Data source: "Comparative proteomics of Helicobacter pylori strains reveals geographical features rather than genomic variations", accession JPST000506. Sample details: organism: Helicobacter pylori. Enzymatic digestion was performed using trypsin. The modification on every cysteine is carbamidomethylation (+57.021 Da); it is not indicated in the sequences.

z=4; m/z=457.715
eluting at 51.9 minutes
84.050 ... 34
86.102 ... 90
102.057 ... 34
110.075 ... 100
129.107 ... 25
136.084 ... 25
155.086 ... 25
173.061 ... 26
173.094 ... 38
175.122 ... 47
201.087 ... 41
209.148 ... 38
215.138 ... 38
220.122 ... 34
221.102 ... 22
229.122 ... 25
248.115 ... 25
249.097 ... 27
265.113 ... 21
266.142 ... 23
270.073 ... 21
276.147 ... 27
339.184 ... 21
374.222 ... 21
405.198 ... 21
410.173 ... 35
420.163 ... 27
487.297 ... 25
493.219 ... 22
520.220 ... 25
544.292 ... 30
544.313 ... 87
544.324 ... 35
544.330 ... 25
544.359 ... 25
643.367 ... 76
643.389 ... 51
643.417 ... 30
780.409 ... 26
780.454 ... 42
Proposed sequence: AEIDGDM(ox)GDQHVGLQAR, 0.90
PTMs: oxidation on M7; Matched intensity: 31%; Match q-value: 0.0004; Organism: Helicobacter pylori; Observed mass: 1826.831 Da; Residues whose order the peaks leave open: A1-E2, I3-Q10, Q15-A16
Identified fragments:
imm(E) 102.057
imm(H) 110.075
a2 173.094
y1 175.122
b2 201.087
y3 374.222
y4 487.297
y5 544.324
y6 643.389
y7 780.454